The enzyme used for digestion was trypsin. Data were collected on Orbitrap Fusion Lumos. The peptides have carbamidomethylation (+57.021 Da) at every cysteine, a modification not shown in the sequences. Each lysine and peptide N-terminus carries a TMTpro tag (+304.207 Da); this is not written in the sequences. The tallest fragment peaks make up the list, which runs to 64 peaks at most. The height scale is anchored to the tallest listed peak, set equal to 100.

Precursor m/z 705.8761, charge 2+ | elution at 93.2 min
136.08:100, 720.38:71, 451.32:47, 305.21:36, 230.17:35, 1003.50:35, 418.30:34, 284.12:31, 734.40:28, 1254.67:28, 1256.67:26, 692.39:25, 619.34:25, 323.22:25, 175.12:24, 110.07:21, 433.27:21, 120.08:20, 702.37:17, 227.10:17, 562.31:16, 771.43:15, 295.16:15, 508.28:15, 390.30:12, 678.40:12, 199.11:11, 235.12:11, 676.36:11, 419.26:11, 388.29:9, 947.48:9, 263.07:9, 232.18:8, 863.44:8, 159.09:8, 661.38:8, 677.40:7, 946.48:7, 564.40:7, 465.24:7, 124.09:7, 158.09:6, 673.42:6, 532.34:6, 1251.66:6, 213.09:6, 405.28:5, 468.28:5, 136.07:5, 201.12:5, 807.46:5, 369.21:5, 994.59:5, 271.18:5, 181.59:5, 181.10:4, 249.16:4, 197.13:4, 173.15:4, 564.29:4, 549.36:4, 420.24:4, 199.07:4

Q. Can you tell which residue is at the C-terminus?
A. Leucine or isoleucine, symbol L/I.

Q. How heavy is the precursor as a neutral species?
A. 1409.738 Da, calculated as (m/z − 1.00728) × 2.

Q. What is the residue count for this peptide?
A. Residue count: 10.

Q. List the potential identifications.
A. QEGTPEGLYL (firm)

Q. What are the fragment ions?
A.
y2	295.16
b1	433.27
b2	562.31
b3	619.34
b4	720.38
b6	946.48
b7	1003.50
b4-H2O	702.37
a1	405.28
a4	692.39
PEG internal	284.12
immonium Y	136.08
whole tag	305.21